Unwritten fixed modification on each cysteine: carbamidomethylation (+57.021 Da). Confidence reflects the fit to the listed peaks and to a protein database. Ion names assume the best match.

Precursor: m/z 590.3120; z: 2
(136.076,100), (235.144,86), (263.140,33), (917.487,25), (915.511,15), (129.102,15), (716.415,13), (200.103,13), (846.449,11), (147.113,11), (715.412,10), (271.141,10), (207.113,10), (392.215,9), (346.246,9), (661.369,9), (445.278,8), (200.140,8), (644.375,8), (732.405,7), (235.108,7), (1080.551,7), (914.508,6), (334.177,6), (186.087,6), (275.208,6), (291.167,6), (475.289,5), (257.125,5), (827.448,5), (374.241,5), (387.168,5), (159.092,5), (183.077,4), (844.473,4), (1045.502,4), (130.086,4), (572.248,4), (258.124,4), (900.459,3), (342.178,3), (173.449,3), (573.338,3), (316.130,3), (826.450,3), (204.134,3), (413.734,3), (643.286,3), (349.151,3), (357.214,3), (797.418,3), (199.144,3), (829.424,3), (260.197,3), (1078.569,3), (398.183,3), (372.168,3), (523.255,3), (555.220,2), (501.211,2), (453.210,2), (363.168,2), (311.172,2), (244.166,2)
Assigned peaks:
- y1-H2O, 129.10
- y1-NH3, 130.09
- Imm-Y, 136.08
- y1, 147.11
- Imm-W, 159.09
- internal AN, 186.09
- internal AK, 200.14
- internal YA-CO, 207.11
- internal YA, 235.11
- a2, 235.14
- internal ANA, 257.13
- internal AW, 258.12
- b2, 263.14
- y2, 275.21
- internal WE, 316.13
- b3, 334.18
- y3, 346.25
- internal YAN, 349.15
- internal NAW, 372.17
- internal AWE, 387.17
- y4, 475.29
- internal NAWE, 501.21
- y5, 661.37
- y6, 732.41
- y7-NH3, 829.42
- y7, 846.45
- y8-NH3, 900.46
- y8, 917.49
- y9, 1080.55
Possible identities: {"VYANAWEAKK": "very high"}
Mods: none
Calculated monoisotopic mass: 1178.6084 Da
Intensity explained: 69%
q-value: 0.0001
Protein match: R-phenyllactate dehydratase, medium subunit (fldB, D5RC20)
Position in protein: 33-42
Taxon: Fusobacterium nucleatum
Measured neutral mass: 1178.609 Da
Likely co-fragmented peptide: VYAQAAQANLK/2 at m/z 588.82, with y2 260.20, y3 374.24, y4 445.28, y5 573.34, y6 644.38, y7 715.41, y9 914.51

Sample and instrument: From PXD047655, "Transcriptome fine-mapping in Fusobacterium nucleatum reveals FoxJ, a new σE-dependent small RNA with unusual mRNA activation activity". Sample: Fusobacterium nucleatum subsp. nucleatum ATCC 23726. Sample conditions: strain: ATCC 23726; material: cells; genome: NZ_CP028109.1. Digestion enzyme: trypsin. Fragmentation by HCD; spectra measured on Orbitrap Fusion.